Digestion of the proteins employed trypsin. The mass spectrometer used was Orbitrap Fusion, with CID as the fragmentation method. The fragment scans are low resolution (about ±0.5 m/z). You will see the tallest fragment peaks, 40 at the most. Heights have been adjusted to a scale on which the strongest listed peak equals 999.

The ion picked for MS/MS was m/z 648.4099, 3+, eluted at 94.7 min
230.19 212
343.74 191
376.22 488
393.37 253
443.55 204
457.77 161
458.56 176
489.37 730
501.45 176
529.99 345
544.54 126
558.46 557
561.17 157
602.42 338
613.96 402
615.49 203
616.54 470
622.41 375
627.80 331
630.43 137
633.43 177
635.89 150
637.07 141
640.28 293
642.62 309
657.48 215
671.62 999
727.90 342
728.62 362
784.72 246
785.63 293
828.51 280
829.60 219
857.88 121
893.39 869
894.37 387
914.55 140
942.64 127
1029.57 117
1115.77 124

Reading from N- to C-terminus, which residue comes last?
Lysine, symbol K.

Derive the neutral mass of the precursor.
Evaluating 3 × (m/z − 1.00728) gives 1942.208 Da.

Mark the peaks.
376.22: y1, 489.37: y2, 602.42: y3, 828.51: y5, 443.55: y6^2+, 942.64: y7, 1029.57: y8, 343.74: b2^2+, 785.63: b3, 393.37: b3^2+, 914.55: b4, 457.77: b4^2+, 501.45: b5^2+, 529.99: b6^2+, 1115.77: b7, 558.46: b7^2+, 671.62: b9^2+, 727.90: b10^2+, 784.72: b11^2+, 642.62: parent-H2O^3+

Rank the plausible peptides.
[TMT6plex]-K[TMT6plex]VVESGGPEILK[TMT6plex] (0.99)

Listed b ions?
b2, b3, b4, b5, b6, b7, b9, b10 and b11.

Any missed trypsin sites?
No cut occurred after K1, so the count is 1.

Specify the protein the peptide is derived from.
HEAT repeat-containing protein 1 (HEATR1, Q9H583), residues 1533 to 1544.